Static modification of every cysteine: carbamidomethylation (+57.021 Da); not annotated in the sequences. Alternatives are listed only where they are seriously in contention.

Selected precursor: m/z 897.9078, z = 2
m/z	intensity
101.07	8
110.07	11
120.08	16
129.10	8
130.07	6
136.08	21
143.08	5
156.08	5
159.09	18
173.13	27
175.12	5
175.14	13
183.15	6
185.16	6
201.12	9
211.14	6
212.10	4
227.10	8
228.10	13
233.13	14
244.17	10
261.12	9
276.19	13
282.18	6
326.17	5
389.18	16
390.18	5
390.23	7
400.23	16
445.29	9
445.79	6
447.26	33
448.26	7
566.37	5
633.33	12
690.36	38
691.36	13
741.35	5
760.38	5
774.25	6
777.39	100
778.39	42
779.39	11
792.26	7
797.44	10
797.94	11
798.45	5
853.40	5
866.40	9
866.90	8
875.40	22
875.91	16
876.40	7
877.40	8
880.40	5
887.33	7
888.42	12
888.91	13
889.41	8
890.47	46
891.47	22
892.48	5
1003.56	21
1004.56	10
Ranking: none found

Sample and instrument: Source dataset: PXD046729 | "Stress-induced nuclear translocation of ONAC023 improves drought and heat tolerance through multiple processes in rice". The analysed material came from Oryza sativa. Experimental condition: strain: Zhonghua 11 (japonica); material: seedlings; extract: anti-FLAG immunoprecipitation, in-gel trypsin digest. Instrument used: LTQ Orbitrap Velos. Expect fragment mass errors of up to 0.5 m/z.